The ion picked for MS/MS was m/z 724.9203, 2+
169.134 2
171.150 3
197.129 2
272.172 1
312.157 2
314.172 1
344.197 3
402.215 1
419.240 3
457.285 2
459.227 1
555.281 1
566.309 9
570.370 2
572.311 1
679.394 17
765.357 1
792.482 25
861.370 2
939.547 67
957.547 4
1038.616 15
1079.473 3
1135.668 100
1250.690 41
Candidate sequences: {"VVDPVFLLFFPR": "99%"}
Modified residues: none
Calculated monoisotopic mass: 1447.8228 Da
Error: +2.3 ppm
Order not shown by the fragments: P11-R12
Fragment ions: 169.134 is internal-PV-28, 171.150 is a2, 197.129 is internal-PV, 272.172 is y2, 312.157 is internal-VDP, 314.172 is b3, 344.197 is internal-PVF, 402.215 is y3-17, 419.240 is y3, 457.285 is internal-PVFL, 459.227 is internal-DPVF, 566.309 is y4, 570.370 is internal-PVFLL, 679.394 is y5, 792.482 is y6, 939.547 is y7, 1038.616 is y8, 1135.668 is y9, 1250.690 is y10

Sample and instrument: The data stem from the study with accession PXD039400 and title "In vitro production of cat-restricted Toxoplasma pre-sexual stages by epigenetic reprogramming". Species listed for the study: Homo sapiens and Toxoplasma gondii RH. Experimental condition: strain: RH AP2XII-1 mAID / AP2XI-2 mAID; material: infected human foreskin fibroblast cells; genotype: AP2XII-1 and AP2XI-2 conditional double knockdown (auxin-inducible degron); treatment: indole-3-acetic acid (AP2 depletion); time: 48 h; medium: DMEM with 10% fetal bovine serum. Enzyme: trypsin. MS used: Q Exactive HF.